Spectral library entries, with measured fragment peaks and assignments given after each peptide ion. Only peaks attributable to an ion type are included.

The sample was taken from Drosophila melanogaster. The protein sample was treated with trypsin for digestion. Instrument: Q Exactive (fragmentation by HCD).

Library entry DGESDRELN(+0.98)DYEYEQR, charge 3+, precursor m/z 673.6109
136.08 / 100 <imm(Y)>
595.28 / 40 <y4>
175.12 / 30 <y1>
102.06 / 26 <imm(E)>
303.18 / 25 <y2>
724.32 / 19 <y5>
887.39 / 18 <y6>
859.37 / 15 <y13^2+>
173.06 / 14 <b2>
1132.44 / 14 <b10>
432.22 / 12 <y3>
145.06 / 12 <a2>
789.30 / 11 <b7>
1002.42 / 10 <y7>
302.10 / 9 <b3>
101.07 / 9 <imm(Q)>
902.38 / 8 <b8>
1117.44 / 7 <y8>
706.32 / 6 <y5-H2O>
Probability correct: 99%

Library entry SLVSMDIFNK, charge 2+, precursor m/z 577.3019
173.13 / 100 <a2>
201.12 / 53 <b2>
854.41 / 19 <y7>
408.22 / 18 <y3>
334.11 / 18 <SMD internal>
261.16 / 17 <y2>
129.10 / 14 <y1-H2O>
953.48 / 12 <y8>
120.08 / 11 <imm(F)>
187.11 / 8 <VS internal>
521.31 / 7 <y4>
433.18 / 7 <VSMD internal>
767.38 / 7 <y6>
147.11 / 7 <y1>
447.19 / 6 <SMDI internal>
636.34 / 5 <y5>
159.11 / 5 <VS-CO internal>
419.19 / 5 <y7-NH3^2+>
229.12 / 4 <DI internal>
244.13 / 3 <y2-NH3>
391.20 / 3 <y3-NH3>
185.16 / 3 <LV-CO internal>
130.09 / 3 <y1-NH3>
300.19 / 3 <b3>
104.05 / 3 <imm(M)>
247.07 / 3 <MD internal>
219.08 / 2 <SM internal>
262.12 / 2 <FN internal>
360.16 / 2 <MDI internal>
518.27 / 2 <b5>
191.08 / 2 <SM-CO internal>
213.16 / 2 <LV internal>
Probability correct: 99%

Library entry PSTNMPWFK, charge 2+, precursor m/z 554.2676
577.31 / 100 <y4>
120.08 / 72 <imm(F)>
157.10 / 58 <a2>
129.10 / 53 <y1-H2O>
147.11 / 49 <y1>
294.18 / 48 <y2>
284.14 / 48 <PW internal>
1010.47 / 44 <y8>
130.09 / 35 <y1-NH3>
185.09 / 33 <b2>
256.14 / 24 <PW-CO internal>
167.08 / 22 <b2-H2O>
923.44 / 20 <y7>
431.21 / 20 <PWF internal>
159.09 / 18 <imm(W)>
531.22 / 17 <b5>
400.18 / 16 <b4>
480.26 / 15 <y3>
708.35 / 13 <y5>
268.13 / 12 <b3-H2O>
216.10 / 10 <TN internal>
303.13 / 10 <STN internal>
822.39 / 9 <y6>
276.17 / 8 <y2-H2O>
104.05 / 6 <imm(M)>
Probability correct: 99%